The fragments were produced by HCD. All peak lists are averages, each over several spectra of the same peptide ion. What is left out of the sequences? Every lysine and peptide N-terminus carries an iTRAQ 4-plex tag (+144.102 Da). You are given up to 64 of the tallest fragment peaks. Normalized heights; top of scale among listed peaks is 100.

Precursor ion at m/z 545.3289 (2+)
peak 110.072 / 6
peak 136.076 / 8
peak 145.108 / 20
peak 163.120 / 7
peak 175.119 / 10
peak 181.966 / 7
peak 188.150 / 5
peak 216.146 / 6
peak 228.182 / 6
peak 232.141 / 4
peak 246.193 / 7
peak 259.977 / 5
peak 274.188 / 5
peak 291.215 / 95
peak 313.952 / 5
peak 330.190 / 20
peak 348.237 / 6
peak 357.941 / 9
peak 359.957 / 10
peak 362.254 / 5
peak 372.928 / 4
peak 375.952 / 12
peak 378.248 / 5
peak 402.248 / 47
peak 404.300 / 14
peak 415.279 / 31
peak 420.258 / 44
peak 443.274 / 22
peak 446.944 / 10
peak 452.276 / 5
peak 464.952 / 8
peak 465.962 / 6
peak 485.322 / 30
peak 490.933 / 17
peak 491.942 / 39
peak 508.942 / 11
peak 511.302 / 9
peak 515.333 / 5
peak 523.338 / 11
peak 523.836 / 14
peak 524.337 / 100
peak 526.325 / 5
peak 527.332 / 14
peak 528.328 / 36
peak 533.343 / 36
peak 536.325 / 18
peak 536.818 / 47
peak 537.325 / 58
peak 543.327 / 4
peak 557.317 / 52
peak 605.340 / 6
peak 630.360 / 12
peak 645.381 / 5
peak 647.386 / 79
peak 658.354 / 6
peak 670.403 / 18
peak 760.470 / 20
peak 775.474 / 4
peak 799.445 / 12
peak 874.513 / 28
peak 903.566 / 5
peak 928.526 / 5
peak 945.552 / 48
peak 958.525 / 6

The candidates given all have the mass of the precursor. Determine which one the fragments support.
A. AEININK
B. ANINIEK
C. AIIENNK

B, i.e. ANINIEK. Per candidate, the matched b and y ions number 4 for A, 12 for B and 4 for C.

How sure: 99%
Fragment ions: 291.215 -> y1; 420.258 -> y2; 533.343 -> y3; 647.386 -> y4; 760.470 -> y5; 874.513 -> y6; 216.146 -> b1; 330.190 -> b2; 443.274 -> b3; 557.317 -> b4; 670.403 -> b5; 799.445 -> b6; 274.188 -> y1-17; 402.248 -> y2-18; 515.333 -> y3-18; 630.360 -> y4-17; 188.150 -> a1; 415.279 -> a3; 536.325 -> prec-18(2+); 536.818 -> prec-17(2+); 145.108 -> intact tag; 537.325 -> prec-17(2+) isotope